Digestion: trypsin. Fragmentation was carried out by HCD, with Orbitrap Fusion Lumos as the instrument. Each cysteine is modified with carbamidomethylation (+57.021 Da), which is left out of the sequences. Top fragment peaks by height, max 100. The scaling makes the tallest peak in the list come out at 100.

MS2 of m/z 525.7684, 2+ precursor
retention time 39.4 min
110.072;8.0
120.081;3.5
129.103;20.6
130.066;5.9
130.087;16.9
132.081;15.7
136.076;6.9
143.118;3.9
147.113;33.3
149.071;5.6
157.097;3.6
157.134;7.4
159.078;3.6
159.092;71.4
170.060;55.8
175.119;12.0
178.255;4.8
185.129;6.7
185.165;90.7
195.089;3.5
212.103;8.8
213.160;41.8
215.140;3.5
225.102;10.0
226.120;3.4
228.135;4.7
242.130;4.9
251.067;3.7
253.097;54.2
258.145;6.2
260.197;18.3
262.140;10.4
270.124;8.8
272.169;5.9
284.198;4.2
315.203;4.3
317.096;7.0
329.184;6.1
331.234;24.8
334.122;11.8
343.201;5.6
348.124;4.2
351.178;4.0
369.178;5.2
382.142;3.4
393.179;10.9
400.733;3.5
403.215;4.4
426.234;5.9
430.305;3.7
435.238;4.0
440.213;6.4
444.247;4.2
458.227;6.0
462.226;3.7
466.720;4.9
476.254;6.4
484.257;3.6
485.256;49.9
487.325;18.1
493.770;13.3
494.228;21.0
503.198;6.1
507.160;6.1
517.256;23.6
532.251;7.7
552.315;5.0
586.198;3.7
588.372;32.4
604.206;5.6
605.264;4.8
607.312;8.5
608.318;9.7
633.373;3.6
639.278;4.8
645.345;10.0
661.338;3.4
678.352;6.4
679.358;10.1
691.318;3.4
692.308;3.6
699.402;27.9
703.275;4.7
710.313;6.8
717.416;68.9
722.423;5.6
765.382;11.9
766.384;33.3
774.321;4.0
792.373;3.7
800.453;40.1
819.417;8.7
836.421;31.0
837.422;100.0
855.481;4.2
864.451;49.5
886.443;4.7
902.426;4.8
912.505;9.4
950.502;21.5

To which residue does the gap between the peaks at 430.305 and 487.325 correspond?
A difference of 57.020 is observed; it matches glycine (G), residue mass 57.021.

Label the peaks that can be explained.
y1: 147.113
y2: 260.197
y3: 331.234
y4: 430.305
y5: 487.325
y6: 588.372
y7: 717.416
y8: 864.451
b2: 334.122
y1-H2O: 129.103
y1-NH3: 130.087
y7-H2O: 699.402
y8-CH4SO: 800.453
b2-CH4SO: 270.124
prec-CH4SO(2+): 493.770
prec-NH3(2+): 517.256
GVA internal: 228.135
TGV internal: 258.145
TGVA internal: 329.184
immonium W: 159.092

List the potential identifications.
WM(+15.99)ETGVALK
Match confidence: very high
Alternative assignments: none in contention
Probably co-isolated: VLASAITMDK, charge 2, m/z 524.79; its peaks: b2 213.160, y2 262.140, b3 284.198, y3 393.179, y4 494.228, y5 607.312, y6 678.352, y7 765.382, y8 836.421